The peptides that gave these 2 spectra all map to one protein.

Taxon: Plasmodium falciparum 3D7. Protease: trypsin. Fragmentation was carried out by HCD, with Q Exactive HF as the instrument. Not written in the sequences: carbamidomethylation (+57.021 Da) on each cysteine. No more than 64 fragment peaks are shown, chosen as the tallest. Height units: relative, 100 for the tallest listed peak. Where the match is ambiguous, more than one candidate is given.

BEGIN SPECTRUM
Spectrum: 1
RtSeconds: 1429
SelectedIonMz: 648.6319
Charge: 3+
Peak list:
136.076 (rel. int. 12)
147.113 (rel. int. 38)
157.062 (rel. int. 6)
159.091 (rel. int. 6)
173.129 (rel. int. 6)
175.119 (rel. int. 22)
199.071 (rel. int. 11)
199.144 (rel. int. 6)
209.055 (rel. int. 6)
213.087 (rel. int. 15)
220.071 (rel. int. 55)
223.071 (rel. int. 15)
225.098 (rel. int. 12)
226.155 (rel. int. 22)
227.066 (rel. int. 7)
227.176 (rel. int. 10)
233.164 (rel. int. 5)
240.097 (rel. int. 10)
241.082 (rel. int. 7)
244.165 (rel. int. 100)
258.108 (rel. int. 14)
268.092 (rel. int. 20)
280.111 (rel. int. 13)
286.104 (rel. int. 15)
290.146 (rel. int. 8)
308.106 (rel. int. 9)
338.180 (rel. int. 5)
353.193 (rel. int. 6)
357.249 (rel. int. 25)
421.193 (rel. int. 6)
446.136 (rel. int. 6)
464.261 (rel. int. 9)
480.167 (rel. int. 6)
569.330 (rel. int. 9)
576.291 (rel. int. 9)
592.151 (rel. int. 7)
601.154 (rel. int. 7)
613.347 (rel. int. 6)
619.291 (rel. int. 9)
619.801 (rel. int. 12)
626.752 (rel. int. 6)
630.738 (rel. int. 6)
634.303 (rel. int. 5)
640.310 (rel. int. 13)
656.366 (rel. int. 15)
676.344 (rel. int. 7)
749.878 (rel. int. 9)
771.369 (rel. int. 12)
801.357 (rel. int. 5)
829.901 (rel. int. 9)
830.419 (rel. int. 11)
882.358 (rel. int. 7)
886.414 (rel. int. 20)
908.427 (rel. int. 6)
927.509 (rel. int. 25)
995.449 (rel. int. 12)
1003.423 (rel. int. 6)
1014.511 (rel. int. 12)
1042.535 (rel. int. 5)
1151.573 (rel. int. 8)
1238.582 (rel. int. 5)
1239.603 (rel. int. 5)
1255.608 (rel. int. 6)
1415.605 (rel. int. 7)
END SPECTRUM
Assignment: (+42.01)-NECFLSHKDDSPDLPK
Reliability: probable, 90%
Fragment assignments: 147.113 (y1) | 244.165 (y2) | 357.249 (y3) | 569.330 (y5) | 656.366 (y6) | 886.414 (y8) | 1014.511 (y9) | 1151.573 (y10) | 576.291 (y10++) | 1238.582 (y11) | 619.801 (y11++) | 676.344 (y12++) | 749.878 (y13++) | 829.901 (y14++) | 157.062 (b1) | 286.104 (b2) | 446.136 (b3) | 226.155 (y2-H2O) | 268.092 (b2-H2O) | 258.108 (a2) | 213.087 (internal PD) | 225.098 (internal SH) | 280.111 (internal CF-CO) | 308.106 (internal CF) | 338.180 (internal LSH) | 353.193 (internal SHK) | 421.193 (internal CFL)

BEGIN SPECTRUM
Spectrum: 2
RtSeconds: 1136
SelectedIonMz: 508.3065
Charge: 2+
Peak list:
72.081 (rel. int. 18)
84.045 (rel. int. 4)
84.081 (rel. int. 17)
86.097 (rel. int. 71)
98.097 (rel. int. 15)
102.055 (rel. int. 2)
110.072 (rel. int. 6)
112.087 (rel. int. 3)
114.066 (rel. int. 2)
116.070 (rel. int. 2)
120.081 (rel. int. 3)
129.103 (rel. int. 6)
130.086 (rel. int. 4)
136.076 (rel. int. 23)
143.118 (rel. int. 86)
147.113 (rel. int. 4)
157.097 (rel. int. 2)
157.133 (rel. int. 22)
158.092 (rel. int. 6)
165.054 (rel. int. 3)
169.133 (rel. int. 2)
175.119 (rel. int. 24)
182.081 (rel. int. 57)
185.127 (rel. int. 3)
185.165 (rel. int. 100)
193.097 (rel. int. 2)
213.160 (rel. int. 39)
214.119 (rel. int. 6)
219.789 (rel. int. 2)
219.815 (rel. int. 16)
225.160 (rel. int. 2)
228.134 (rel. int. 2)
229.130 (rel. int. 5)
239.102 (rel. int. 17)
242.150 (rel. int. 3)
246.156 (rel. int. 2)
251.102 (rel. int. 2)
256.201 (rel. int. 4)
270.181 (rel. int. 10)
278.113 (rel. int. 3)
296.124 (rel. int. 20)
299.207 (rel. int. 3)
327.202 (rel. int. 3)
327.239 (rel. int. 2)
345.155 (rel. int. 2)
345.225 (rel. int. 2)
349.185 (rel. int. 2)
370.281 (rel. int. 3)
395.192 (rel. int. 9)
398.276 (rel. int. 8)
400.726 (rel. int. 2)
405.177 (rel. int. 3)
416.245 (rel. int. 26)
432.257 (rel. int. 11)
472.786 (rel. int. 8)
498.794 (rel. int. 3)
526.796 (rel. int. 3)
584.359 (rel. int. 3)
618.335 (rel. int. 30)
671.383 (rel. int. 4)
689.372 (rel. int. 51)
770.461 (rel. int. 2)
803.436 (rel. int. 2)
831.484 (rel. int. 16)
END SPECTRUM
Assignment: ALK(+14.02)AWSVAR
Reliability: probable, 90%
Fragment assignments: 175.119 (y1) | 246.156 (y2) | 345.225 (y3) | 432.257 (y4) | 618.335 (y5) | 689.372 (y6) | 831.484 (y7) | 416.245 (y7++) | 472.786 (y8++) | 185.127 (b2) | 327.239 (b3) | 398.276 (b4) | 584.359 (b5) | 671.383 (b6) | 770.461 (b7) | 158.092 (y1-NH3) | 229.130 (y2-NH3) | 157.133 (a2) | 370.281 (a4) | 345.155 (internal AWS) | 72.081 (V immonium) | 86.097 (L/I immonium) | 112.087 (R-NH3 immonium)

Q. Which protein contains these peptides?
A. Albumin (ALB, P02769, Bos taurus).

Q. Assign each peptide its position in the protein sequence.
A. NECFLSHKDDSPDLPK (123-138), ALKAWSVAR (233-241).

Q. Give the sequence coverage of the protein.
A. 25 of 607 residues (4%).